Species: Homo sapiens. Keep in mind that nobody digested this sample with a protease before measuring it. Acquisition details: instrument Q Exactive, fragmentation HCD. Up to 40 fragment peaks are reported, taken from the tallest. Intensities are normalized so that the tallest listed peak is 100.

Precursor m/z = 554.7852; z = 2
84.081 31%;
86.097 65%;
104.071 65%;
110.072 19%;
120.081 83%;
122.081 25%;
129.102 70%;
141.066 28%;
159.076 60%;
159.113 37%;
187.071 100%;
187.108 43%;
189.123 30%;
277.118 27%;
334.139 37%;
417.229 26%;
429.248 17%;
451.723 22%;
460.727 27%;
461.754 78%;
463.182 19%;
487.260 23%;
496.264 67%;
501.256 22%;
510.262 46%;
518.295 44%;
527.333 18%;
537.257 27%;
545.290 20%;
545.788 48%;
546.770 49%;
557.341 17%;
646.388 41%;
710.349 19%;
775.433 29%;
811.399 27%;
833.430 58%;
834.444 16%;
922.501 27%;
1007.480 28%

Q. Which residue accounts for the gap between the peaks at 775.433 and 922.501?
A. The step is 147.068; phenylalanine (F) has residue mass 147.068 and matches it.

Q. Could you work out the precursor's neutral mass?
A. Take the m/z, subtract 1.00728, multiply what remains by 2, and you get 1107.556 Da.

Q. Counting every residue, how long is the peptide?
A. 11 amino acid residues.

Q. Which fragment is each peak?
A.
b2: 187.071
imm. F: 120.081
y9^2: 461.754
a2: 159.076
b10^2: 510.262
y6: 518.295
internal-SV: 187.108
y7: 646.388
b3: 334.139
internal-SV-CO: 159.113
imm. K-NH3: 84.081
y2: 189.123
y8: 775.433
internal-EF: 277.118
b9^2: 460.727
y9: 922.501
b9-H2O^2: 451.723
b10-H2O^2: 501.256
b4: 463.182

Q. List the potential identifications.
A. GEFEKGGKSVA, 99%

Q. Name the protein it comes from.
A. Dedicator of cytokinesis protein 4 (DOCK4, Q8N1I0), residues 411 to 421.

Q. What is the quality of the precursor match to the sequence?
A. The theoretical value, m/z 554.7853, yields a relative error of -0.2 ppm.

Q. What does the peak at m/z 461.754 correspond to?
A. That's y9^2 at m/z 461.754, in other words the last 9 residues (FEKGGKSVA), charge 2+.